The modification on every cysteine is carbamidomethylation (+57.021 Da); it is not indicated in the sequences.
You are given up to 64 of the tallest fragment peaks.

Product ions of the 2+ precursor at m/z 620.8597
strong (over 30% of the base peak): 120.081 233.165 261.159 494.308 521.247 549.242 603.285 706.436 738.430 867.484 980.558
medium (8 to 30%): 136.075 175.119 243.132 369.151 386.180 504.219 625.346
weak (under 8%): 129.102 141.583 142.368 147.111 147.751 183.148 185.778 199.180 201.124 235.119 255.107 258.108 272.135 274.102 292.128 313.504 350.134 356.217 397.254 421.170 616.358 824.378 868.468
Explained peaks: 147.111 [y1 +K]; 397.254 [y3 +HI]; 494.308 [y4 +P]; 625.346 [y5 +M]; 738.430 [y6 +L]; 980.558 [y8 +LE]; 261.159 [b2 +FL]; 129.102 [y1-H2O]; 233.165 [a2]; 235.119 [internal-PH]; 243.132 [internal-LE]; 356.217 [internal-LLE]; 120.081 [immonium F]
Interpretation: FLLELMPHIK (almost certain, 99%)
Modifications: none
Calculated monoisotopic mass: 1239.7050 Da
Error: -0.1 ppm
Neutral mass: 1239.705 Da

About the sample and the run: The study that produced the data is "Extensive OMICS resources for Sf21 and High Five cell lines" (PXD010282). Organisms in this study: Spodoptera frugiperda and Trichoplusia ni. Sample conditions: strain: High Five; material: cells; extract: tryptic peptides, high pH reversed-phase prefractionated; method: MaxQuant Andromeda peak list, HCD FTMS. Proteins were cut into peptides with trypsin. The peak lists were processed by MaxQuant, which moves fragments of known charge to their 1+ m/z.